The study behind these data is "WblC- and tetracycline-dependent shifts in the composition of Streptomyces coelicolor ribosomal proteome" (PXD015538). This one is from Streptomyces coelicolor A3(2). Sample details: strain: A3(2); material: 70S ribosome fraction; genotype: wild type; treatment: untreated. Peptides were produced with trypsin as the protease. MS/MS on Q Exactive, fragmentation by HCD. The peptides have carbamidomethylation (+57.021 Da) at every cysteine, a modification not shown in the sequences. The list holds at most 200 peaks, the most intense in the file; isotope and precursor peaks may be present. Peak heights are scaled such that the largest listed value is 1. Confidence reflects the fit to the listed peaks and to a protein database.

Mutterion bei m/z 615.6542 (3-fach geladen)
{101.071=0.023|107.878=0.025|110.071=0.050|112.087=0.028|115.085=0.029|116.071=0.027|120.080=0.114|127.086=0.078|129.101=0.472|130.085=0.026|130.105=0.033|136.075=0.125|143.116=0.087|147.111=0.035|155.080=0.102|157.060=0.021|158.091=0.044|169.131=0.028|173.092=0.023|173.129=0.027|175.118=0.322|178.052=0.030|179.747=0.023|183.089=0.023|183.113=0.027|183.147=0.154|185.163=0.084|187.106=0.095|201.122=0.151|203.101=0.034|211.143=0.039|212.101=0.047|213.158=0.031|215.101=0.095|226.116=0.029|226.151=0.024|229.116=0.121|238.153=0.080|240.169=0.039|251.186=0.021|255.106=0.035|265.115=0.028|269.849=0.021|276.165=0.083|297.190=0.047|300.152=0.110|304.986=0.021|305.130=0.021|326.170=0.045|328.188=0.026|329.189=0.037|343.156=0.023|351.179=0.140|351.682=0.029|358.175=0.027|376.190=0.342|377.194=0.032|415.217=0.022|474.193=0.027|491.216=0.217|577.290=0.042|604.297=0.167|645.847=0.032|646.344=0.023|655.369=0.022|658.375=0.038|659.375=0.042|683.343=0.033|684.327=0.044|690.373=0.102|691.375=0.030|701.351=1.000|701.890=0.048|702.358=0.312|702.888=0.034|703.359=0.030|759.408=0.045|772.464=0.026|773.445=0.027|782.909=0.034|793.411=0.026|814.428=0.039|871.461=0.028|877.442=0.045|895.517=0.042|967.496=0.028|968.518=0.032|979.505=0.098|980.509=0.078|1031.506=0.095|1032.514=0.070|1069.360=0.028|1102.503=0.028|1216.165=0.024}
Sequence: KAALSTTM[Oxidation]GPGIPLDSNR, probability 90%
Calculated mass: 1843.9462 Da; Error: -2.9 ppm; Explained intensity: 57%; Bond coverage: 8 of 17; From protein: Large ribosomal subunit protein uL1 (rplA, P48950); Taxon: Streptomyces coelicolor; Neutral mass: 1843.941 Da
Marked peaks: 175.12 = y1, 376.19 = y3, 491.22 = y4, 604.30 = y5, 701.35 = y6, 351.18 = y6++, 814.43 = y7, 871.46 = y8, 968.52 = y9, 877.44 = b9, 1031.51 = b11, 158.09 = y1-NH3, 358.18 = y3-H2O, 474.19 = y4-NH3, 683.34 = y6-H2O, 684.33 = y6-NH3, 183.11 = b2-NH3, 127.09 = b3-H2O++, 655.37 = b7-H2O, 328.19 = b7-H2O++, 155.08 = int(GP), 173.13 = int(LS-CO), 183.15 = int(IP-CO), 201.12 = int(LS), 203.10 = int(TT), 211.14 = int(IP), 212.10 = int(GPG), 229.12 = int(LD), 326.17 = int(PLD), 112.09 = immonium R-NH3, 351.68 = y6++ isotope, 377.19 = y3 isotope, 702.36 = y6 isotope, 703.36 = y6 2nd isotope, 1032.51 = b11 isotope